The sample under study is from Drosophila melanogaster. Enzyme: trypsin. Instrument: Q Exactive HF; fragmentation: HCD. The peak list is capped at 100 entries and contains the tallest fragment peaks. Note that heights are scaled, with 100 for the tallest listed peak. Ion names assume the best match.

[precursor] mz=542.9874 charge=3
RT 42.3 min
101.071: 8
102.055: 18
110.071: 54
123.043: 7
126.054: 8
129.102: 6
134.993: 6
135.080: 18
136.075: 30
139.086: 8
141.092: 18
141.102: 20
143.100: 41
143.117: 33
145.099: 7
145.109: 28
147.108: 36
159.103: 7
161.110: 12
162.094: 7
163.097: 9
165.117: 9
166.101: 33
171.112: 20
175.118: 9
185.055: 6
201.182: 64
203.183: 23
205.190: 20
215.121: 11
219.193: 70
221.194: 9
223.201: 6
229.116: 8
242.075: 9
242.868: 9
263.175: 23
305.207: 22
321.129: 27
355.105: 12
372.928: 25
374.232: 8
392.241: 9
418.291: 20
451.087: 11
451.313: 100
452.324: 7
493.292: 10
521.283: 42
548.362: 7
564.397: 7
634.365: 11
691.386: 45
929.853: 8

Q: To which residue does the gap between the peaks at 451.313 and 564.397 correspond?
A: The separation is 113.084, consistent with leucine or isoleucine (L/I) at residue mass 113.084.

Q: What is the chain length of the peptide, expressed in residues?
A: It has 10 residues.

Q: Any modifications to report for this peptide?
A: Yes, the peptide carries an iTRAQ 8-plex tag on the N-terminus and an iTRAQ 8-plex tag on K10.

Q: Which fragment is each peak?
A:
- y1+ +K(+304.21), 451.313
- y2+ +L, 564.397
- b1+ +(+304.21)-S, 392.241
- b2+ +E, 521.283
- b3+ +I, 634.365
- b4+ +G, 691.386
- a2+, 493.292
- imm(E), 102.055
- tag ion, 305.207

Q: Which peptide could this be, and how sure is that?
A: (+304.21)-SEIGLDSGLK(+304.21) (prob. 0.99)

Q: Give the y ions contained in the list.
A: y1 and y2.

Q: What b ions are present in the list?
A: b1, b2, b3 and b4.

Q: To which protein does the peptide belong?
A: LD30155p (lost, Q9VN21), residues 148 to 157.

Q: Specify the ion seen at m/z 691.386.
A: m/z 691.386 = b4+; the first 4 residues (SEIG), charge 1+.